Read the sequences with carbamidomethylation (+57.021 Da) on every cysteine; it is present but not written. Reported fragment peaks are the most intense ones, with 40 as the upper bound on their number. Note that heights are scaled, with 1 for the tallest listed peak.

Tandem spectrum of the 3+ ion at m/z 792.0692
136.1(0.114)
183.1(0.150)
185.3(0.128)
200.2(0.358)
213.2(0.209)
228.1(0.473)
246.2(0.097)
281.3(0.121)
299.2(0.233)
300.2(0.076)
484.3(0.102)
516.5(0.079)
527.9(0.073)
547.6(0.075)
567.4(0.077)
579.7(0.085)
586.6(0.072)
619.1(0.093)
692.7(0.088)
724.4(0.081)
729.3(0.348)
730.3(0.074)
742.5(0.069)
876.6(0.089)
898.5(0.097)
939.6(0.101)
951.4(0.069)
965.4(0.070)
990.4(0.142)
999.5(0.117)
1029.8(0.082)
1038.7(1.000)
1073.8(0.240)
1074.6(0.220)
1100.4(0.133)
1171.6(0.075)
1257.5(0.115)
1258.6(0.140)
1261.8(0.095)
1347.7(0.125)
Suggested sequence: NLAPTWDDLSQKEFPGLTDVK
Estimated probability: 90%
Also possible: n/a
Modified residues: none; Elemental formula: C107H164N26O35; Calculated monoisotopic mass: 2373.1852 Da; Mass error: +0.2 ppm; Intensity explained: 53%; Backbone bonds with an ion: 9 of 20; Taxon: Danio rerio; Observed mass: 2373.186 Da; Order not shown by the fragments: N1-L2, W6-S10, K12-E13, P15-D19, V20-K21
Ion assignments:
| m/z | ion |
|---|---|
| 200.2 | a2 |
| 228.1 | b2 |
| 246.2 | y2 |
| 281.3 | b3-H2O |
| 299.2 | b3 |
| 567.4 | y10^2 |
| 692.7 | y18^3 |
| 729.3 | y7 |
| 730.3 | y7 iso1 |
| 876.6 | y8 |
| 939.6 | y16^2 |
| 990.4 | y17^2 |
| 1038.7 | y18^2 |
| 1261.8 | y11 |

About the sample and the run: The sample was prepared from Danio rerio. Experimental condition: material: extracellular vesicles. The protease here was trypsin. Data were collected with HCD fragmentation on LTQ Orbitrap. Fragment tolerance: 0.5 m/z.